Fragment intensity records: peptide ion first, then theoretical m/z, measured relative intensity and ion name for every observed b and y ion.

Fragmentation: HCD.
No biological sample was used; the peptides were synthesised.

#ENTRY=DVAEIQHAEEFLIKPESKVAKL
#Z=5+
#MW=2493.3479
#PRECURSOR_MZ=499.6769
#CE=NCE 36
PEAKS
132.102,100 = y1
215.103,56 = b2
215.655,1 = y4^2
260.197,28 = y2
279.702,2 = y5^2
286.140,8 = b3
323.218,23 = y6^2
331.234,14 = y3
371.573,1 = y10^3
409.267,7 = y11^3
415.182,1 = b4
430.302,11 = y4
436.266,31 = y8^2
458.290,6 = y12^3
500.314,82 = y9^2
528.266,2 = b5
544.319,3 = y14^3
556.856,12 = y10^2
613.398,7 = y11^2
613.684,22 = y16^3
645.429,2 = y6
656.370,11 = y17^3
686.932,7 = y12^2
694.065,19 = y18^3
737.079,5 = y19^3
751.453,5 = y13^2
774.472,3 = y7
815.974,3 = y14^2
851.493,6 = y15^2
871.525,35 = y8
920.022,9 = y16^2
999.620,5 = y9

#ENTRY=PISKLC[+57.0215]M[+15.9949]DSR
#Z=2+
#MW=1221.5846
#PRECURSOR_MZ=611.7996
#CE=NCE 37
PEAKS
175.119,16 = y1
211.144,28 = b2
262.151,100 = y2
298.176,16 = b3
377.178,3 = y3
399.168,3 = y6^2
426.271,9 = b4
463.215,8 = y7^2
506.731,16 = y8^2
524.213,4 = y4
539.355,8 = b5
563.273,5 = y9^2
684.244,21 = y5
797.328,28 = y6
925.423,9 = y7
961.448,3 = b8
1012.455,44 = y8
1125.539,3 = y9

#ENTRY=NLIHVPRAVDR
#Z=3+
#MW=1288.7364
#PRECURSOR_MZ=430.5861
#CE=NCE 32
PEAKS
175.119,39 = y1
195.111,1 = y3^2
228.134,19 = b2
290.146,1 = y2
308.680,1 = y5^2
341.218,4 = b3
357.206,27 = y6^2
389.214,1 = y3
406.741,36 = y7^2
460.251,4 = y4
475.270,100 = y8^2
478.277,1 = b4
531.812,92 = y9^2
558.320,1 = b10^2
588.354,10 = y10^2
616.353,1 = y5
713.405,3 = y6
812.474,1 = y7